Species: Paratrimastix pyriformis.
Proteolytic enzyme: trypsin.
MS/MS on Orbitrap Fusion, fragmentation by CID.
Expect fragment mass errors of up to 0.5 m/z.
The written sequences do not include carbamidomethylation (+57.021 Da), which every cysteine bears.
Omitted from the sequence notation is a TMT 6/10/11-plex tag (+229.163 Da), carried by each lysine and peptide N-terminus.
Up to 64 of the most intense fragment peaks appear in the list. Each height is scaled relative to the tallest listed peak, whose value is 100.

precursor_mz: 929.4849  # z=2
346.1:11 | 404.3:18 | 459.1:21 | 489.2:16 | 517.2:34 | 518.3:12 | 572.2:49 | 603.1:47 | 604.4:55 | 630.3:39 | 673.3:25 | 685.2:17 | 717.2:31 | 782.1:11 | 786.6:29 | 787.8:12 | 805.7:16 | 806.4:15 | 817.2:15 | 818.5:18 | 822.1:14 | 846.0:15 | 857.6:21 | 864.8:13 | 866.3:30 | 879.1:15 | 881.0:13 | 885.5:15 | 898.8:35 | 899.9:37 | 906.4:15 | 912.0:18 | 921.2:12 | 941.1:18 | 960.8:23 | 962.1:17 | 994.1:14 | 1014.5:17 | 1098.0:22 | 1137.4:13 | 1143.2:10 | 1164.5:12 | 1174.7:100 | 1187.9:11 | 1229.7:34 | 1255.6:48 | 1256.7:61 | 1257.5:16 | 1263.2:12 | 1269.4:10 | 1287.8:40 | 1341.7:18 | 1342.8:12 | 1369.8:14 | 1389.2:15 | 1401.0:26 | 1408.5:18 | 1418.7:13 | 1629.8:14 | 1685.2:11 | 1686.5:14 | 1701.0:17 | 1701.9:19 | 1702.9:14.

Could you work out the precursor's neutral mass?
The calculation (m/z − 1.00728) × 2 returns 1856.955 Da.

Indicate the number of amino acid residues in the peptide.
The peptide is 13 residues long.

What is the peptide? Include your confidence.
SSIISEFFDLWER
Confidence: 95%

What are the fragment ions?
b2: 404.3
a3: 489.2
b3: 517.2
b3 13C: 518.3
y4: 603.1
b4: 630.3
b5: 717.2
p-17(2+): 921.2
b9: 1255.6
y10: 1341.7
y10 13C: 1342.8

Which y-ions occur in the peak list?
y4 and y10.

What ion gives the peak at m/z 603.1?
m/z 603.1 corresponds to y4, i.e. the last 4 residues (LWER), charge 1+.